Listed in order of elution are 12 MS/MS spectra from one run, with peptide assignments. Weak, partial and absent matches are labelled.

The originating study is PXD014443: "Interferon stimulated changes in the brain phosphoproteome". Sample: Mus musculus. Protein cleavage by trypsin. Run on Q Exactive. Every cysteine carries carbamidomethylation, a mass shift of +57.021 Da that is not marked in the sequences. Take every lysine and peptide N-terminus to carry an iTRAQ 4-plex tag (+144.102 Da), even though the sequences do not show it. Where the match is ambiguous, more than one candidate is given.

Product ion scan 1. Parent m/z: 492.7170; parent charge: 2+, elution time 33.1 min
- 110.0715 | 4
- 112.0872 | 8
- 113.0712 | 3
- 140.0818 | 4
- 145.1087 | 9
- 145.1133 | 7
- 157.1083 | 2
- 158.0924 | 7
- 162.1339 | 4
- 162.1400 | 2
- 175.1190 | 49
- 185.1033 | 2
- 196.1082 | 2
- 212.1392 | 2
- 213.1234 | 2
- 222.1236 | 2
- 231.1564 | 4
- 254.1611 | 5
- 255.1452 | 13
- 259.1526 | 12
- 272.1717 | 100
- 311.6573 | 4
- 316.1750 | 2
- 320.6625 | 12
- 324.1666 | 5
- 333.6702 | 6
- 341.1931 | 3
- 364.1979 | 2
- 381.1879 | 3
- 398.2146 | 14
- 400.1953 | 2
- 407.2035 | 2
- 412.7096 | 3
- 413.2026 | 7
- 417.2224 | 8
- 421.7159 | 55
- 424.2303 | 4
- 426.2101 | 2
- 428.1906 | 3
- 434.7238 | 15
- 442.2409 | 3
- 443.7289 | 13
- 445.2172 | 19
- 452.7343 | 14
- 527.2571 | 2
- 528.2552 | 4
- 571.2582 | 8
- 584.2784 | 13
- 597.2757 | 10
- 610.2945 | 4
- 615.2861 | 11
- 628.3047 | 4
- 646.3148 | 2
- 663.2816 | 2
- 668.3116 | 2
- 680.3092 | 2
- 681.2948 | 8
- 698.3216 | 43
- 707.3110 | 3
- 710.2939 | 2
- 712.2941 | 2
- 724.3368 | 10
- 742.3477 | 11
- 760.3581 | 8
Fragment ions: imm R-17 112.0872, cleaved tag 145.1087, y1-18 157.1083, y1-17 158.0924, y1 175.1190, a1 231.1564, y2-18 254.1611, y2-17 255.1452, b1 259.1526, y2 272.1717, b2 316.1750, y3-98 341.1931, a3 417.2224, b3-17 428.1906, y4-98 442.2409, p-98^2 443.7289, b3 445.2172, b4-18 528.2552, b5-98 615.2861, y6-98 628.3047
Candidates, best first:
- NGETS[Phospho]PR (98%)
Formula: C33[13C]3H62N12[15N]O17P | Mass error: -0.1 ppm | Cleavages seen: 5 of 6 | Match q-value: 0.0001

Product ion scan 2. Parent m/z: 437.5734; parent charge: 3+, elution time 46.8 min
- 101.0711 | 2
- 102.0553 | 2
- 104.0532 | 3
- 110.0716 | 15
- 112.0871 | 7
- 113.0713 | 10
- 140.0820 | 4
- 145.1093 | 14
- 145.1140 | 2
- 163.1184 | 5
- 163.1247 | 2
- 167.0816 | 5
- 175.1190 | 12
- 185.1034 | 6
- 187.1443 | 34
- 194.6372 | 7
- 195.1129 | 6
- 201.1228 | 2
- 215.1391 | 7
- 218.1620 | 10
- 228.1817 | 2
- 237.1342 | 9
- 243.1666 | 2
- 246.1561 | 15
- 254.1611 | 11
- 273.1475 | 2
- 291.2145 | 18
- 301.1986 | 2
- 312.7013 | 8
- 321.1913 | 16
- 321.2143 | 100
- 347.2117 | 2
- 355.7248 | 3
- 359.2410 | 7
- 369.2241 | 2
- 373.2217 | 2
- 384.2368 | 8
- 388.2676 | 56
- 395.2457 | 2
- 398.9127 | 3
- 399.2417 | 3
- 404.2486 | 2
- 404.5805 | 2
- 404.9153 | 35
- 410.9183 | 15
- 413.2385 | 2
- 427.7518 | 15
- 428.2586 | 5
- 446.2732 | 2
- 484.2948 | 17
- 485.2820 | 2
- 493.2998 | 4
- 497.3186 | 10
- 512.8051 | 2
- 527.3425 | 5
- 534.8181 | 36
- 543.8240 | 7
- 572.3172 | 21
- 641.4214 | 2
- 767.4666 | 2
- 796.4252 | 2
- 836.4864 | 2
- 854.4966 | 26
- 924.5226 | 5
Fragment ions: imm R-17 112.0871, cleaved tag 145.1093, y2^2 194.6372, internal LS 201.1228, a1 218.1620, b1 246.1561, internal PR 254.1611, y1 291.2145, y4-17^2 312.7013, y4^2 321.2143, y5-98^2 355.7248, b2 359.2410, y6-98^2 384.2368, y2 388.2676, p-98^3 404.9153, b7-98^2 413.2385, y7-98^2 427.7518, b3-18 428.2586, b3 446.2732, y8-98^2 484.2948, b4-18 485.2820, y3-17 527.3425, b5-98 572.3172, y4 641.4214, y6-98 767.4666, y7-98 854.4966
Candidates, best first:
- TLSGS[Phospho]PRPK (99%)
Formula: C48[13C]6H96N15[15N]2O18P | Mass error: -1.2 ppm | Cleavages seen: 6 of 8 | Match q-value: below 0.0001

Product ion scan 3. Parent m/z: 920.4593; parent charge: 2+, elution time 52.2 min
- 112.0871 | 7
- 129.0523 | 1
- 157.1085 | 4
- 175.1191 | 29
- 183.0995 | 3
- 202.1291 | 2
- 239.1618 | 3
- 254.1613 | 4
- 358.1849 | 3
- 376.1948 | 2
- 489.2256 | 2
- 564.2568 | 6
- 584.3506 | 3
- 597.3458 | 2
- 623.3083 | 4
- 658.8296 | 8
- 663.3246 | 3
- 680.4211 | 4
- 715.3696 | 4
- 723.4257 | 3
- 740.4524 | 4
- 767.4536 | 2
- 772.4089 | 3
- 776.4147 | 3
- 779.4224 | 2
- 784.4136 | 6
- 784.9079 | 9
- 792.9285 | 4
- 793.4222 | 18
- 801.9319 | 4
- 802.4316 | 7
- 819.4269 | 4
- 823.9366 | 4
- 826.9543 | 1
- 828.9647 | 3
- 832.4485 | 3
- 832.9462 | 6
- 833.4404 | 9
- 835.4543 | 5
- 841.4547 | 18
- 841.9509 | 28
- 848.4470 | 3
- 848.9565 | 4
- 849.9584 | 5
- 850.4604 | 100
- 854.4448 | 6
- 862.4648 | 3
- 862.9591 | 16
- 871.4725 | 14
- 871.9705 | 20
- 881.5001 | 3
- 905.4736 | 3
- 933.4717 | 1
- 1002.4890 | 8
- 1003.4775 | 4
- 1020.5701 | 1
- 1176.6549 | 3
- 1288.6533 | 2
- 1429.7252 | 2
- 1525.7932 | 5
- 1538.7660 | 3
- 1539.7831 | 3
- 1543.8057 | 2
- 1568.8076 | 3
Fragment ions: imm R-17 112.0871, y1-18 157.1085, y1 175.1191, b1 202.1291, b3-18 358.1849, b3 376.1948, b4-18 489.2256, b5 564.2568, y11-17^2 658.8296, b6 663.3246, y6-17 723.4257, y6 740.4524, b14-98^2 784.4136, b7 819.4269, p-98^2 871.4725, p-98^2 iso1 871.9705, a8 905.4736, b8 933.4717, b9-98 1002.4890, y8-18 1003.4775
Candidates, best first:
- GSSMGVRNS[Phospho]PQALRR (99%)
Formula: C68[13C]3H127N27[15N]O25PS | Mass error: -0.9 ppm | Cleavages seen: 8 of 14 | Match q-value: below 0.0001

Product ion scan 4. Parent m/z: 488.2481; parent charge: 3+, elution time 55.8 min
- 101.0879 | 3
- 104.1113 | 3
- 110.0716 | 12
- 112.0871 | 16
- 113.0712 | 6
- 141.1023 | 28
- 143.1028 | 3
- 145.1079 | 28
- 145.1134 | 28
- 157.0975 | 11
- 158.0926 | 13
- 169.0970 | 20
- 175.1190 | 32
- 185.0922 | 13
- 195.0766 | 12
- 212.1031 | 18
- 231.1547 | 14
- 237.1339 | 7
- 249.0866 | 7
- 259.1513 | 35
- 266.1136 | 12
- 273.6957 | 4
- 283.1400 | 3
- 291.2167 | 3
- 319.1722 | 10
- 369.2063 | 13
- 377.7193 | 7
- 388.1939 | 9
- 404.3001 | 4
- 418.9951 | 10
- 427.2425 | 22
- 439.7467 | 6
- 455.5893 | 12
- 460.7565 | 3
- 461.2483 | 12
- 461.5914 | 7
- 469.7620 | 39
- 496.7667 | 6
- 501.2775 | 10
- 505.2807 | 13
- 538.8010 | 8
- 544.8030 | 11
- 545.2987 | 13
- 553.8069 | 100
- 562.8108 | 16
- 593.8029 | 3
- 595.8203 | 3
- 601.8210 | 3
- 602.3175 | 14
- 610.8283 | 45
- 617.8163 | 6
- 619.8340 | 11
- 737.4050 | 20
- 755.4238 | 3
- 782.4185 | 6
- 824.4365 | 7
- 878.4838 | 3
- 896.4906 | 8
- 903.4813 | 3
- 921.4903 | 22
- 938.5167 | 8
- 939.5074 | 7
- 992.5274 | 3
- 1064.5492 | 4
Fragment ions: imm R-17 112.0871, cleaved tag 145.1079, y1-17 158.0926, y1 175.1190, a1 231.1547, b1 259.1513, y3 319.1722, y7-98^2 377.7193, y4-98 388.1939, b3 427.2425, p-98^3 455.5893, y9-98^2 469.7620, y5-98 501.2775, y10-98^2 505.2807, y11-98^2 553.8069, b11-98^2 595.8203, y9-98 938.5167
Candidates, best first:
- NPAPSPRLS[Phospho]GSR (80%)
- NPAPSPRLSGS[Phospho]R (15%)

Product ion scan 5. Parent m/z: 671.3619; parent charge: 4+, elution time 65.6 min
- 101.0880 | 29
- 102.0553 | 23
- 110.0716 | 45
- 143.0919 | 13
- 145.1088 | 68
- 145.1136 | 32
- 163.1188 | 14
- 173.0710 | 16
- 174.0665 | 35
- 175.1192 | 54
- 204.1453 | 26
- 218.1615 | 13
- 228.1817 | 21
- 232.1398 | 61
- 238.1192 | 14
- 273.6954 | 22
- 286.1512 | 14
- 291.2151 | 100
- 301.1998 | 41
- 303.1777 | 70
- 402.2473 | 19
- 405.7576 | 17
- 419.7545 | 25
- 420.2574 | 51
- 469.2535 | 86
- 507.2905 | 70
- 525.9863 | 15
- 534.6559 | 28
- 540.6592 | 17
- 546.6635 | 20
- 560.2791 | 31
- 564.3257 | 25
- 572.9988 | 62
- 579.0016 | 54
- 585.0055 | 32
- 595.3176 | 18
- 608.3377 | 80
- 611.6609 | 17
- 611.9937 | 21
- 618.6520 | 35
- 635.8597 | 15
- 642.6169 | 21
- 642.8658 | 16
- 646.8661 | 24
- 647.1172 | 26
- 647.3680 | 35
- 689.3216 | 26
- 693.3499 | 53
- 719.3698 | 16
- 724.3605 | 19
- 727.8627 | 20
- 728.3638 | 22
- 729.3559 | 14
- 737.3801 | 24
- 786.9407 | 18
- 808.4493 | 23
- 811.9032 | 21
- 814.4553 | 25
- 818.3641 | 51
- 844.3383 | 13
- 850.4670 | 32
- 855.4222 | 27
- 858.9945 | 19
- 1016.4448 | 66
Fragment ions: imm E 102.0553, cleaved tag 145.1088, a1 218.1615, y1 291.2151, y2-18 402.2473, y2 420.2574, y3 507.2905, y4 608.3377, b10^3 611.6609, b10^3 iso1 611.9937, p-98^4 646.8661, p-98^4 iso1 647.1172, p-98^4 iso2 647.3680, y5-18 719.3698, internal PKEDD 729.3559, y5 737.3801, y6 850.4670
Candidates, best first:
- TS[Phospho]FKKPKEDDLETSEK (50%)
- T[Phospho]SFKKPKEDDLETSEK (40%)

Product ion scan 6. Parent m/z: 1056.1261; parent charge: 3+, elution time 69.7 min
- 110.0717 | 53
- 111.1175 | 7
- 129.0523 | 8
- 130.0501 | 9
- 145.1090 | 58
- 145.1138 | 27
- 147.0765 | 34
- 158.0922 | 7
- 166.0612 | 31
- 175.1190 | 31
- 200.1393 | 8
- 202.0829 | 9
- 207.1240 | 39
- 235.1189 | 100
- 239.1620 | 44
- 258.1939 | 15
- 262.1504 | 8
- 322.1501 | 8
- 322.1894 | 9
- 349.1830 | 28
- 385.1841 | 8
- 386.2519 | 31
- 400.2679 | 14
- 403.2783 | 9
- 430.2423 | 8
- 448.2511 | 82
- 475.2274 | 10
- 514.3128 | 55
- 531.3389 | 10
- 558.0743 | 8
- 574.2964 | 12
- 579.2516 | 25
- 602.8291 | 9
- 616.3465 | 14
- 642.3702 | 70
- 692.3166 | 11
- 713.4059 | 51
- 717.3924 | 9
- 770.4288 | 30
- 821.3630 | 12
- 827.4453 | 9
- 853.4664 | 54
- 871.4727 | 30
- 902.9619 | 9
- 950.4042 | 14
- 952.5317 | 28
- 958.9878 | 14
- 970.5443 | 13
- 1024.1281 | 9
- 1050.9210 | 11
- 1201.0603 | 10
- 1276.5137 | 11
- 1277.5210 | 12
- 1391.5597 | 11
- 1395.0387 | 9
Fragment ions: imm H 110.0717, cleaved tag 145.1090, y1-17 158.0922, y1 175.1190, internal PH-28 207.1240, internal PH 235.1189, b1 258.1939, y2 262.1504, internal PHS 322.1501, y3 349.1830, internal QQQ 385.1841, b2 386.2519, y4-18 430.2423, y4 448.2511, b3 514.3128, internal PHSQE 579.2516, b10^2 602.8291, b4 642.3702, y6 692.3166, b5 713.4059, b6 770.4288, y7 821.3630, b7-18 853.4664, b7 871.4727, y8 950.4042, b8-18 952.5317, b8 970.5443, y12-98 1391.5597
Candidates, best first:
- IQQQAGTVPHSQEEDS[Phospho]QEEEEDVSSR (90%)
- IQQQAGTVPHS[Phospho]QEEDSQEEEEDVSSR (10%)
Formula: C121[13C]3H197N37[15N]O57P | Mass error: +2.3 ppm | Cleavages seen: 16 of 25

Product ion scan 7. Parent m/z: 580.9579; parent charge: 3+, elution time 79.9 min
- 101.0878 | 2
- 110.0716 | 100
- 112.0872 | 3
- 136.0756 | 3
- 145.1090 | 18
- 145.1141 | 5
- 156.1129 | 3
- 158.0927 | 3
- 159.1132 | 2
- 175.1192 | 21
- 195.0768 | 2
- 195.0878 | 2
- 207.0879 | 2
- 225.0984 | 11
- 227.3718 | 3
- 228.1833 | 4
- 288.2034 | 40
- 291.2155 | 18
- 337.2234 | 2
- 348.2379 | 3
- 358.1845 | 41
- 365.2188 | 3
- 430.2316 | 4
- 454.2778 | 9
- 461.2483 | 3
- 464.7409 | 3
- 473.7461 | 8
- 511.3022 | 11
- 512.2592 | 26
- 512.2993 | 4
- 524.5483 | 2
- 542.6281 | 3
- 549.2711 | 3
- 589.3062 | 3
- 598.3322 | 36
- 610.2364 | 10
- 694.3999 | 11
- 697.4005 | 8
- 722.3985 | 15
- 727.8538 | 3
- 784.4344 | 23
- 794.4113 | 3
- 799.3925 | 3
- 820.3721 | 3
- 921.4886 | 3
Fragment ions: imm H 110.0716, imm Y 136.0756, cleaved tag 145.1090, internal HS-18 207.0879, internal HS 225.0984, y1 291.2155, b3-98 358.1845, internal PGPL 365.2188, b8-98^2 430.2316, y2 454.2778, y7^2 461.2483, b9-98^2 473.7461, y3 511.3022, b5-98 512.2592, internal PGPLHS 589.3062, y4 598.3322, b5 610.2364, y5 697.4005, b7-98 722.3985, y6 784.4344, b7 820.3721, y7 921.4886
Candidates, best first:
- SGS[Phospho]PGPLHSVSGYK (85%)
- S[Phospho]GSPGPLHSVSGYK (10%)
Formula: C68[13C]6H118N19[15N]2O25P | Mass error: +1.8 ppm | Cleavages seen: 8 of 13

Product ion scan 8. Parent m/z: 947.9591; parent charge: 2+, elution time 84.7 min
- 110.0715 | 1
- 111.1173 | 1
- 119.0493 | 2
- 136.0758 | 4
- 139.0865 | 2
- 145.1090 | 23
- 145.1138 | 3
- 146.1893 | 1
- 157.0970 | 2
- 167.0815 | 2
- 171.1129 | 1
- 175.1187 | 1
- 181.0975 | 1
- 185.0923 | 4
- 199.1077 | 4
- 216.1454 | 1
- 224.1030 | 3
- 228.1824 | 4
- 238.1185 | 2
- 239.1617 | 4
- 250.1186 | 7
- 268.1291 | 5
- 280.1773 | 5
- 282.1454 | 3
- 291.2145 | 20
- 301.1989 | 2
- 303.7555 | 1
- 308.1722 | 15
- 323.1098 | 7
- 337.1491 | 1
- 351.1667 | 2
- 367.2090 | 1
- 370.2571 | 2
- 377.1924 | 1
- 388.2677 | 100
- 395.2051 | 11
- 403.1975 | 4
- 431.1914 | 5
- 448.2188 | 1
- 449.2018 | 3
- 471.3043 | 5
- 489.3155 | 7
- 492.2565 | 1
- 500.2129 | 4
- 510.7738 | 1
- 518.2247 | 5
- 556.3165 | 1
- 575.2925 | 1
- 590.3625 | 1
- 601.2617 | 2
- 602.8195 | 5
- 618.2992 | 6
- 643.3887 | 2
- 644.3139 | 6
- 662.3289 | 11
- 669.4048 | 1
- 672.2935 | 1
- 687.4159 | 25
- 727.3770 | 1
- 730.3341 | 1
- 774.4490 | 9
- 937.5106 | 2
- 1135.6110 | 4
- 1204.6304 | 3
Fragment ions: imm Y 136.0758, cleaved tag 145.1090, internal SP-28 157.0970, internal SP-18 167.0815, internal PT-28 171.1129, internal PT-18 181.0975, internal SP 185.0923, internal PT 199.1077, a1 280.1773, y1 291.2145, b1 308.1722, a2 367.2090, y2-18 370.2571, b2-18 377.1924, y2 388.2677, b2 395.2051, internal PTYS 449.2018, y3-18 471.3043, y3 489.3155, b3 492.2565, y8-18^2 510.7738, b4-18 575.2925, y4 590.3625, y10-98^2 602.8195, b5-98 662.3289, y5-18 669.4048, y5 687.4159, y6 774.4490, y7 937.5106, y9 1135.6110, y10-98 1204.6304
Candidates, best first:
- YSPTS[Phospho]PTYSPTTPK (95%)
Formula: C77[13C]6H128N17[15N]2O29P | Mass error: +1.7 ppm | Cleavages seen: 11 of 13

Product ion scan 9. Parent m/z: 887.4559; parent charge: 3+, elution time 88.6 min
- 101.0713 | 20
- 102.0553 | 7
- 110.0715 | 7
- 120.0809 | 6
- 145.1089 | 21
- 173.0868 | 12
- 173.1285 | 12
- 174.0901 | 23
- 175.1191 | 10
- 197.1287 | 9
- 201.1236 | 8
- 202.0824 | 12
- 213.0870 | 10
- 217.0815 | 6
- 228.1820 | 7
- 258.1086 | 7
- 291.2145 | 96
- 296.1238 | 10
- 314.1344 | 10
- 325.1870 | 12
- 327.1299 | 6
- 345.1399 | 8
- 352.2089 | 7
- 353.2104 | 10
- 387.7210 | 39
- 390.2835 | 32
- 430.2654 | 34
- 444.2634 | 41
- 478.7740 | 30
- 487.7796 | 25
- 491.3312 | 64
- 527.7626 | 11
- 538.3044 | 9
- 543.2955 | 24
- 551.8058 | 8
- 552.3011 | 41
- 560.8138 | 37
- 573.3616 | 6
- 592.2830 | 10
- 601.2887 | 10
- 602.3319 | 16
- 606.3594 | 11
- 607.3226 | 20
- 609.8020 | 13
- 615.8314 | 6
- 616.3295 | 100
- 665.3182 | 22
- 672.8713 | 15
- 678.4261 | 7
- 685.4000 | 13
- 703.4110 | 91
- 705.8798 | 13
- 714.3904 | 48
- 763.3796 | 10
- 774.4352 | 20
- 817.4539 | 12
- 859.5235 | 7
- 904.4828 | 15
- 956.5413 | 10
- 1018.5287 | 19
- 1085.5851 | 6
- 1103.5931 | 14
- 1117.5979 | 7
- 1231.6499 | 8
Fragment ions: imm Q 101.0713, imm E 102.0553, cleaved tag 145.1089, internal LS-28 173.1285, internal LS 201.1236, internal SN 202.0824, internal PD 213.0870, internal SE 217.0815, internal EQ 258.1086, y1 291.2145, internal PDT-18 296.1238, internal PDT 314.1344, internal NPD 327.1299, internal SEQ 345.1399, y5^2 352.2089, b4^2 353.2104, b5-98^2 387.7210, y2 390.2835, b6-98^2 444.2634, b7-98^2 487.7796, y3 491.3312, b7-18^2 527.7626, b8-98^2 552.3011, b3-18 573.3616, b8-18^2 592.2830, b8^2 601.2887, y4 606.3594, b9-98^2 616.3295, b9^2 665.3182, b10-98^2 672.8713, y5-18 685.4000, y5 703.4110, b11-18^2 763.3796, b5-98 774.4352, y6 817.4539, y7 904.4828, y8 1018.5287, b8-98 1103.5931, y9 1117.5979, b9-98 1231.6499
Candidates, best first:
- SKSNS[Phospho]LSEQLTVNSNPDTVK (90%)
Formula: C100[13C]9H187N29[15N]3O42P | Mass error: +1.0 ppm | Cleavages seen: 12 of 19

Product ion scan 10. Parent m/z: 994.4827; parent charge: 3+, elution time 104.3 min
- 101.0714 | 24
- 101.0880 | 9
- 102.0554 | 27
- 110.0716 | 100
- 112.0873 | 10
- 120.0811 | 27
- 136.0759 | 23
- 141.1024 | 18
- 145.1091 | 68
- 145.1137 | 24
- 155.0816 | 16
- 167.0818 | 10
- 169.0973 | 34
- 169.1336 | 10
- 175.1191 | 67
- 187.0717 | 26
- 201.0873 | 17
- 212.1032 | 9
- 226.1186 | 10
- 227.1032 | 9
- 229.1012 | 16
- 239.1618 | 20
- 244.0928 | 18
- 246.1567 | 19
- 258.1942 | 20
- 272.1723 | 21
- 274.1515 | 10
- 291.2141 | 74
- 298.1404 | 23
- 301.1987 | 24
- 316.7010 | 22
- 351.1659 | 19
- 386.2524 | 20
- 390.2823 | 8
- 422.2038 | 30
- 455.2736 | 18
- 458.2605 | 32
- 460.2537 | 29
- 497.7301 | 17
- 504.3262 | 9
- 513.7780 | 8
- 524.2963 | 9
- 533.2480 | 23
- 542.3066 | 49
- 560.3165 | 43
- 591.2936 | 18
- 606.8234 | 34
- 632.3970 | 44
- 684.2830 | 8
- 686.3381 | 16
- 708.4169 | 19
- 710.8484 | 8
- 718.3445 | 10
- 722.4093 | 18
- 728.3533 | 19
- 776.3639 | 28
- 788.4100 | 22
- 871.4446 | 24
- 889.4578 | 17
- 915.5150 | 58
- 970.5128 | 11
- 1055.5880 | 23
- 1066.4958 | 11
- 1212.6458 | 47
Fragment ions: imm Q 101.0714, imm E 102.0554, imm R-17 112.0873, cleaved tag 145.1091, y1 175.1191, internal GEG 244.0928, y2 246.1567, b1 258.1942, internal EPA 298.1404, y4^2 316.7010, b2 386.2524, b3-18 455.2736, y7^2 458.2605, y8-18^2 513.7780, b4-18 542.3066, b4 560.3165, y10^2 606.8234, y4 632.3970, b6 788.4100, b7-18 871.4446, b7 889.4578, y7 915.5150, b8-18 970.5128, y10 1212.6458
Candidates, best first:
- IQSSPMTVIS[Phospho]EGEGEPAEPADNKAR (90%)
Formula: C116[13C]6H202N33[15N]2O47PS | Mass error: +5.7 ppm | Cleavages seen: 10 of 24 | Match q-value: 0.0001

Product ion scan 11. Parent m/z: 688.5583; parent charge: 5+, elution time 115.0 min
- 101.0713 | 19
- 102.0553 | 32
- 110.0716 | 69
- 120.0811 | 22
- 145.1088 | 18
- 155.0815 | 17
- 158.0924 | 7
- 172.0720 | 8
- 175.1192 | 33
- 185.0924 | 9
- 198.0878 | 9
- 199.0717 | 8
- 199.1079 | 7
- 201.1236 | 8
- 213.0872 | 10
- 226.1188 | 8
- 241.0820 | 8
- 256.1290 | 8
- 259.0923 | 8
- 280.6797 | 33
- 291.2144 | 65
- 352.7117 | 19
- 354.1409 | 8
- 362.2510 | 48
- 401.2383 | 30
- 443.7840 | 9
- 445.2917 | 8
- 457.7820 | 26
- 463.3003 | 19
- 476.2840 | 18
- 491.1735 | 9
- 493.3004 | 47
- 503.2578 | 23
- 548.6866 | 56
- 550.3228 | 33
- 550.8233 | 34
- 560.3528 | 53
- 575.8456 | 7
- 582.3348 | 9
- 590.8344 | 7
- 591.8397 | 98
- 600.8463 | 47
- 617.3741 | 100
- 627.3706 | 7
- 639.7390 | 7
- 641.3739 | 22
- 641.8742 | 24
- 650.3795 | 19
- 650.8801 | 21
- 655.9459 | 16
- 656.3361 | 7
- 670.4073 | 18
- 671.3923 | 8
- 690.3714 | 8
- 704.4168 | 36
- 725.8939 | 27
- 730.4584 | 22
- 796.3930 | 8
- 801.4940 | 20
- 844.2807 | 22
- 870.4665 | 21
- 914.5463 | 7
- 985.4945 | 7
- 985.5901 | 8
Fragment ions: imm Q 101.0713, imm E 102.0553, cleaved tag 145.1088, internal GP 155.0815, internal GN 172.0720, internal PT 199.1079, internal EE-18 241.0820, internal GPT 256.1290, internal EE 259.0923, y4^2 280.6797, y1 291.2144, b4^2 352.7117, y2 362.2510, b5^2 401.2383, y3-18 445.2917, b6^2 457.7820, y3 463.3003, b7^2 493.3004, b8^2 550.3228, b8^2 iso1 550.8233, y4 560.3528, b9-98^2 591.8397, y5 617.3741, b10-98^2 641.3739, b10-98^2 iso1 641.8742, b4 704.4168, y6 730.4584, y7 801.4940, b6 914.5463, b7 985.5901
Candidates, best first:
- KSAEPLANT[Phospho]VLASETEEEGNAQALGPTAK (35%)
- KSAEPLANTVLAS[Phospho]ETEEEGNAQALGPTAK (35%)
- KSAEPLANTVLASET[Phospho]EEEGNAQALGPTAK (15%)

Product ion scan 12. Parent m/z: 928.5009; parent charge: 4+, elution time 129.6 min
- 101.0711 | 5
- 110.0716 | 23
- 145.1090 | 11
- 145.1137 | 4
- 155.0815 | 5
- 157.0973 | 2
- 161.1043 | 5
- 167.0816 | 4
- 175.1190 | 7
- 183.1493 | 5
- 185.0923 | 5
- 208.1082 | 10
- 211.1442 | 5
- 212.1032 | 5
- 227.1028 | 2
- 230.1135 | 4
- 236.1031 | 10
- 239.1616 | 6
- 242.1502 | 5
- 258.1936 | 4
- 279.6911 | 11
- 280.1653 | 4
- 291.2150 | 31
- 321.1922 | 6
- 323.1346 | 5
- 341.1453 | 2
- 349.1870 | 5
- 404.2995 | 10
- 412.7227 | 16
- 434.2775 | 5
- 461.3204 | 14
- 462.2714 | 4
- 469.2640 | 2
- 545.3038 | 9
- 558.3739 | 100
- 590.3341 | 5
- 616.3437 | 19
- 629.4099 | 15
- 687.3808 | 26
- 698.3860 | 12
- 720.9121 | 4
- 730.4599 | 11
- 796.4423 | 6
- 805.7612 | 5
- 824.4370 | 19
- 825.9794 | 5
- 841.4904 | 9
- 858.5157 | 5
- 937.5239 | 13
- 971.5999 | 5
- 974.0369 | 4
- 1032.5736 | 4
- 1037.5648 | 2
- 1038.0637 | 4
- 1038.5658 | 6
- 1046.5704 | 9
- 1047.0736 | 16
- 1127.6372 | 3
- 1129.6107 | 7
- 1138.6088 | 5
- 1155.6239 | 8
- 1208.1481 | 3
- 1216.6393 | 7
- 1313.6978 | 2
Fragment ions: imm Q 101.0711, imm H 110.0716, cleaved tag 145.1090, internal PG 155.0815, internal PS-28 157.0973, internal PS-18 167.0816, internal LP-28 183.1493, internal PS 185.0923, internal LP 211.1442, internal QT-18 212.1032, internal PE 227.1028, internal QT 230.1135, internal LQ 242.1502, b1 258.1936, y4^2 279.6911, y1 291.2150, y2 404.2995, b7^2 412.7227, y3 461.3204, b8^2 469.2640, b4 545.3038, y4 558.3739, b5 616.3437, y5 629.4099, b6 687.3808, b12^2 720.9121, y6 730.4599, a7 796.4423, b7 824.4370, b14^2 825.9794, y7-17 841.4904, y7 858.5157, b8 937.5239, y8 971.5999, b17-17^2 974.0369, b18-18^2 1037.5648, b18-17^2 1038.0637, y19-98^2 1038.5658, b18^2 1046.5704, b18^2 iso1 1047.0736, b20-18^2 1129.6107, b20^2 1138.6088, b22-98^2 1216.6393
Candidates, best first:
- LSAEAAHLPHLRPLPESQPSSS[Phospho]PLLQTAPGIK (50%)
- LSAEAAHLPHLRPLPESQPS[Phospho]SSPLLQTAPGIK (25%)
- LSAEAAHLPHLRPLPES[Phospho]QPSSSPLLQTAPGIK (10%)
- LSAEAAHLPHLRPLPESQPSS[Phospho]SPLLQTAPGIK (10%)